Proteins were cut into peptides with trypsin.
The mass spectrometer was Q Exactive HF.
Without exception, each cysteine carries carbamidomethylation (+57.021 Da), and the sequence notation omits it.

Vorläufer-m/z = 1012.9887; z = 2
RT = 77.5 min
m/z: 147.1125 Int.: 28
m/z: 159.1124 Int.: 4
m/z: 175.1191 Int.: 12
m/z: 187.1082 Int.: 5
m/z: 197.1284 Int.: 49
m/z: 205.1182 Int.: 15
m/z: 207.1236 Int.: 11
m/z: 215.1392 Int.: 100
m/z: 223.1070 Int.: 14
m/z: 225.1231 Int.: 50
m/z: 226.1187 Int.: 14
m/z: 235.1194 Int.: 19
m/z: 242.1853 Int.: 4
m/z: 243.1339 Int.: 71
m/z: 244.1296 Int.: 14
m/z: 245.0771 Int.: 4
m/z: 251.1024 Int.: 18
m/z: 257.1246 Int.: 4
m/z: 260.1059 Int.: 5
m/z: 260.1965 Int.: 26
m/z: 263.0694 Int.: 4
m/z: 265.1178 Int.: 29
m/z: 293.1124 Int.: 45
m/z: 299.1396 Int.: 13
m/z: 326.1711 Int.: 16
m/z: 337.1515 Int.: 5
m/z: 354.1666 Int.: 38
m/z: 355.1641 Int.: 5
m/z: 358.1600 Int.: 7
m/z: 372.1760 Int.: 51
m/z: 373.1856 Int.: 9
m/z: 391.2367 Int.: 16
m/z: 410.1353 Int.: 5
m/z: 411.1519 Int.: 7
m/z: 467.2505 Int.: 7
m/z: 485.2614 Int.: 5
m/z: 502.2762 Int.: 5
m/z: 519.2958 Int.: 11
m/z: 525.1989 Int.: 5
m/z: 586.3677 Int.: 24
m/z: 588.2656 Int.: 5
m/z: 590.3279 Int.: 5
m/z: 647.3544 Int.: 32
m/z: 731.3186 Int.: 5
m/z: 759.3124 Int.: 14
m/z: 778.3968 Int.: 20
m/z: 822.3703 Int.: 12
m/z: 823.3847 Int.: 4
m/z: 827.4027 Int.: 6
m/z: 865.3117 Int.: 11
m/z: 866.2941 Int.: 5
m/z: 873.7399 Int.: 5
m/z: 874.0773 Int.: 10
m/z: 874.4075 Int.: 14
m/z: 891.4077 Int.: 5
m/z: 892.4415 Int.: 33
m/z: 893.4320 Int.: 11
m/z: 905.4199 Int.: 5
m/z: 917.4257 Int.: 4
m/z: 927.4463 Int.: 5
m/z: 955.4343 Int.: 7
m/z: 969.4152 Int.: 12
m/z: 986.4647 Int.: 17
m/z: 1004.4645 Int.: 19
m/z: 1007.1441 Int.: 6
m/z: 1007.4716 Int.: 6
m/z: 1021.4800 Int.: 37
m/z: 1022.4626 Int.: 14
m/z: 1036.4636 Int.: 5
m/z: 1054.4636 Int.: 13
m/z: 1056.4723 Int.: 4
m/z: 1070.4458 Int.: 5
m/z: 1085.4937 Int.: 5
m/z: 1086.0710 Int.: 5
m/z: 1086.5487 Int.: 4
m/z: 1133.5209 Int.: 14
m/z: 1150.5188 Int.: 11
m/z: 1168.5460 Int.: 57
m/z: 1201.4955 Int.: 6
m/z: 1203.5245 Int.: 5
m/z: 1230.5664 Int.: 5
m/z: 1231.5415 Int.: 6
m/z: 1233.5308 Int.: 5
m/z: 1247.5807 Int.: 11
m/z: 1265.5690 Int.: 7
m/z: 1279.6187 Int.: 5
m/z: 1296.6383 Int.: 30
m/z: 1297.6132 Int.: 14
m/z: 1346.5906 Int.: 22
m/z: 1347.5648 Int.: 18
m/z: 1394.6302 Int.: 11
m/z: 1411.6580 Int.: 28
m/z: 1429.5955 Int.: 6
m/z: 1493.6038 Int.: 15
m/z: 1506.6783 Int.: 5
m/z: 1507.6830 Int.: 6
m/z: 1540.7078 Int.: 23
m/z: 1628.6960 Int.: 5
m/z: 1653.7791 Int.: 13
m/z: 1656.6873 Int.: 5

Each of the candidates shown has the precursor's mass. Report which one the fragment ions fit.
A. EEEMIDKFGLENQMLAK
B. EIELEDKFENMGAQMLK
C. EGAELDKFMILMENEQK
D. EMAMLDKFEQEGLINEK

Select B (EIELEDKFENMGAQMLK).

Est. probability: 0.99
Fragment annotation:
y1: 147.11
a2: 215.14
b2-H2O: 225.12
y2-H2O: 242.19
b2: 243.13
internal-DK: 244.13
internal-ED: 245.08
internal-GAQ: 257.12
internal-QM: 260.11
y2: 260.20
b3-H2O: 354.17
internal-LED: 358.16
b3: 372.18
y3: 391.24
b4-H2O: 467.25
b4: 485.26
y4: 519.30
y5: 590.33
y6: 647.35
y7: 778.40
y14(2+): 827.40
y8: 892.44
precursor-NH3(2+): 1004.46
y9: 1021.48
y10: 1168.55
b10: 1247.58
y11-NH3: 1279.62
y11: 1296.64
y12-NH3: 1394.63
y12: 1411.66
b13: 1506.68
b13 iso1: 1507.68
y13: 1540.71
y14: 1653.78